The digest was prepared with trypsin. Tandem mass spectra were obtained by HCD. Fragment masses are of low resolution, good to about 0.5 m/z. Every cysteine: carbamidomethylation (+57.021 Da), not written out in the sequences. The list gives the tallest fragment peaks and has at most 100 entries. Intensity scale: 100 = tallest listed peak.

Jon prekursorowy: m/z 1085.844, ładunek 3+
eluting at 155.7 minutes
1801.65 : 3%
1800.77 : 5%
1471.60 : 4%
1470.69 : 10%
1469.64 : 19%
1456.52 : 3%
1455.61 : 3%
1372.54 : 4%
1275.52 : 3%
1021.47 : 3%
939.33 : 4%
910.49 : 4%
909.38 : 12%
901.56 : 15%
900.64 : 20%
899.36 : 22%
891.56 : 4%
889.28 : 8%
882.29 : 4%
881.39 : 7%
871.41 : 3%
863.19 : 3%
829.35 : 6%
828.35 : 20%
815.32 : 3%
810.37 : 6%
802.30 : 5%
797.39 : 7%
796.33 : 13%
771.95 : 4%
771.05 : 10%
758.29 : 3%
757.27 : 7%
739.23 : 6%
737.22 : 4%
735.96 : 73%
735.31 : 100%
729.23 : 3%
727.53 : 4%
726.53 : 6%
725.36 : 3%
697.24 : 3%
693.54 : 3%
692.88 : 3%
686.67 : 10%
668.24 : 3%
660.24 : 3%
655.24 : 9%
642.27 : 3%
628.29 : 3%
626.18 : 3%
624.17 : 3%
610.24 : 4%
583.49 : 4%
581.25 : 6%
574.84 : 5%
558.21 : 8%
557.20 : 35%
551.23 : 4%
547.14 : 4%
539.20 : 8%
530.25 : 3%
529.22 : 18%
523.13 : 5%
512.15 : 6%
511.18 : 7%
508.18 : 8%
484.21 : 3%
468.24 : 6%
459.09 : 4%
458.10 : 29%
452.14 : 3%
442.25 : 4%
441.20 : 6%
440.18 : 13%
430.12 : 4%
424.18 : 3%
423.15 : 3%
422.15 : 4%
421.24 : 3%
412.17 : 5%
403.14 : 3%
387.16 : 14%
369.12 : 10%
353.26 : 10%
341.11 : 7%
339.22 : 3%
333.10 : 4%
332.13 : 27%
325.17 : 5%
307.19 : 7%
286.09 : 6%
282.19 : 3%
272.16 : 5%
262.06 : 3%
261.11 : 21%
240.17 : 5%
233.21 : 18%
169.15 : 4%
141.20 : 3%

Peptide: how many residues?
Its length is 32 residues.

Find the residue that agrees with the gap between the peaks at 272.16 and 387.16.
Gap 115.00: aspartate (D), residue mass 115.03.

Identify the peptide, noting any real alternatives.
DGVDAVPAAISTSEAAPYAPPSGLESFFSNCK
Conf.: confident, 99%

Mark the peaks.
272.16 b3 | 307.19 y2 | 369.12 b4-H2O | 387.16 b4 | 403.14 y3-H2O | 421.24 y3 | 430.12 a5 | 440.18 b5-H2O | 458.10 b5 | 459.09 b5 M+1 | 508.18 y4 | 529.22 a6 | 539.20 b6-H2O | 557.20 b6 | 558.21 b6 M+1 | 655.24 y5 | 686.67 y12++ | 725.36 b8 | 735.31 y13++ | 771.05 y14++ | 796.33 b9 | 797.39 b9 M+1 | 802.30 y6 | 871.41 y7-H2O | 881.39 a10 | 889.28 y7 | 900.64 y16++ | 909.38 b10 | 910.49 b10 M+1 | 1275.52 y11 | 1372.54 y12 | 1455.61 b16 | 1456.52 b16 M+1 | 1469.64 y13 | 1470.69 y13 M+1 | 1800.77 y16 | 1801.65 y16 M+1

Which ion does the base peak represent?
m/z 735.31 = y13++; the last 13 residues (PPSGLESFFSNCK), charge 2+.